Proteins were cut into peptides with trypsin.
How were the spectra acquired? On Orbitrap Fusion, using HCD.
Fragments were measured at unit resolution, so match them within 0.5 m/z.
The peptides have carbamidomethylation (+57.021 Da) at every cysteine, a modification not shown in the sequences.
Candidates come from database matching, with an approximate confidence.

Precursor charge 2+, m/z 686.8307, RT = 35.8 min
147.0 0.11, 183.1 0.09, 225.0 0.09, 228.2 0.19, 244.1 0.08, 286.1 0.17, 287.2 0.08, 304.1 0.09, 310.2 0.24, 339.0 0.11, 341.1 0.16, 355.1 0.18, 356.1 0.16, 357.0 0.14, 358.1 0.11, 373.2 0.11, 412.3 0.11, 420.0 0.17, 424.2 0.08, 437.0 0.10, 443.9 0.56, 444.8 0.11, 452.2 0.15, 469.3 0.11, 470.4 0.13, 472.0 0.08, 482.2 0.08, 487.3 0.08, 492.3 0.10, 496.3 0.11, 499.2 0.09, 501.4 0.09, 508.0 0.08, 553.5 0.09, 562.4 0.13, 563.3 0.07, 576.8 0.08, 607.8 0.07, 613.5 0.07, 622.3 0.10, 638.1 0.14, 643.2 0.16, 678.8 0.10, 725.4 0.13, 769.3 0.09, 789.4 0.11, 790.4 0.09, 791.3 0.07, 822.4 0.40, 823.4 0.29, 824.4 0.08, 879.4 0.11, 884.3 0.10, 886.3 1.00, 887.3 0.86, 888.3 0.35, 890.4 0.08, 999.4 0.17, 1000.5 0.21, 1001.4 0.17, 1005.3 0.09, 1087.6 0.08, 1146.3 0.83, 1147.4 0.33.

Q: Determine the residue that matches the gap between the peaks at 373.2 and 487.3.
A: The residue matching the gap of 114.1 is asparagine (N), residue mass 114.0.

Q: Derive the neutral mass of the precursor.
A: In daltons, 1371.647, from (m/z − 1.00728) × 2.

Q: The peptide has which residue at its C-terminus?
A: Lysine, symbol K.

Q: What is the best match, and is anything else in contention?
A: GDLSNPGAVM[+15.9949]GNPK [near certain]

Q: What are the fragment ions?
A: 147.0: y1, 244.1: y2, 286.1: b3, 341.1: y3-NH3, 355.1: b4-H2O, 373.2: b4, 443.9: y9^2, 487.3: b5, 562.4: y5, 643.2: y6-H2O, 789.4: y8, 886.3: y9, 1000.5: y10, 1001.4: y10 isotope, 1087.6: y11

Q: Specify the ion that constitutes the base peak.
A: The peak at m/z 886.3 is assigned to y9, which represents the last 9 residues (PGAVMGNPK), charge 1+.

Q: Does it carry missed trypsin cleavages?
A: No missed sites.